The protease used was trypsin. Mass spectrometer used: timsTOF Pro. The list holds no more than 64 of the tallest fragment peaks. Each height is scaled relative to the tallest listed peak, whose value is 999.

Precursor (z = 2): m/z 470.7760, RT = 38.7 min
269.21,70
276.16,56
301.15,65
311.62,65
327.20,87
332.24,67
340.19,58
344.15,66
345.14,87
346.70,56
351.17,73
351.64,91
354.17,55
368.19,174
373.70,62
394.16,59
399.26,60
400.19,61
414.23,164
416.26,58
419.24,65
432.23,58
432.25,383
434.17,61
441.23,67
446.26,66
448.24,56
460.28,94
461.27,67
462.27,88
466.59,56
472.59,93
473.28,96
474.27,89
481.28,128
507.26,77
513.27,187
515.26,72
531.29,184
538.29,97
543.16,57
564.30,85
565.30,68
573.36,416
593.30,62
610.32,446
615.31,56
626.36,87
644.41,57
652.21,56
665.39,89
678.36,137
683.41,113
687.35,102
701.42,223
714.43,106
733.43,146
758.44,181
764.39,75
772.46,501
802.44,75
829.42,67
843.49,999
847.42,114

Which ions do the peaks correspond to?
460.28 -> y4, 573.36 -> y5, 701.42 -> y6, 772.46 -> y7, 843.49 -> y8, 368.19 -> b4, 481.28 -> b5, 610.32 -> b6, 683.41 -> y6-H2O, 351.17 -> b4-NH3, 593.30 -> b6-NH3, 462.27 -> p-NH3 2+

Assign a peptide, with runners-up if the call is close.
PAAQIELAK - firm, 99%

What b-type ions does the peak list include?
b4, b5 and b6.

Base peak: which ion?
mz=843.49; ion=y8; description=the last 8 residues (AAQIELAK), charge 1+

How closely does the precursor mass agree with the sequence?
The calculated value is m/z 470.7767, and the resulting error is -1.6 ppm.

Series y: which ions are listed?
y4, y5, y6, y7 and y8.